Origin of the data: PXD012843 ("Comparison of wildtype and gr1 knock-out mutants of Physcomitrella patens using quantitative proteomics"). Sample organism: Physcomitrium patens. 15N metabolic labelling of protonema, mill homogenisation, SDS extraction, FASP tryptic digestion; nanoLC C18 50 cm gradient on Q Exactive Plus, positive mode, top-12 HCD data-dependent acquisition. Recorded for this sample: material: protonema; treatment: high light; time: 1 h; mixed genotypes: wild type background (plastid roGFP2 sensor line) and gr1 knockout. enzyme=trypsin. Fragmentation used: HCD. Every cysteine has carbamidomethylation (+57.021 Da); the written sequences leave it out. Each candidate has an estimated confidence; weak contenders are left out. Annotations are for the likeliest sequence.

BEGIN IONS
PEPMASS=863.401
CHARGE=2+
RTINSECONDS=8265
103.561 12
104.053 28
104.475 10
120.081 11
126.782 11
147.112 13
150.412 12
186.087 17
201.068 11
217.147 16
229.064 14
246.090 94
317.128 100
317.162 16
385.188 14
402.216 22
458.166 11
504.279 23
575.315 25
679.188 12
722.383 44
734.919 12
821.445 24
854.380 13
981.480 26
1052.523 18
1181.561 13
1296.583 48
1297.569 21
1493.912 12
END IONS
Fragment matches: {"317.128": "b3", "246.090": "b2", "1296.583": "y12", "722.383": "y7", "104.053": "imm(M)", "981.480": "y9", "575.315": "y6", "821.445": "y8", "504.279": "y5", "1052.523": "y10", "186.087": "internal NA", "229.064": "b2-NH3", "1181.561": "y11", "147.112": "y1", "120.081": "imm(F)"}
Proposed sequence: MNAIDEACVFAGTAQK
Posterior probability: 0.99
Modifications: only the fixed ones
Elemental formula: C72H116N20O25S2
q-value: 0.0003
Species: Physcomitrium patens
Observed mass: 1724.787 Da
Order not shown by the fragments: M1-N2, G12-Q15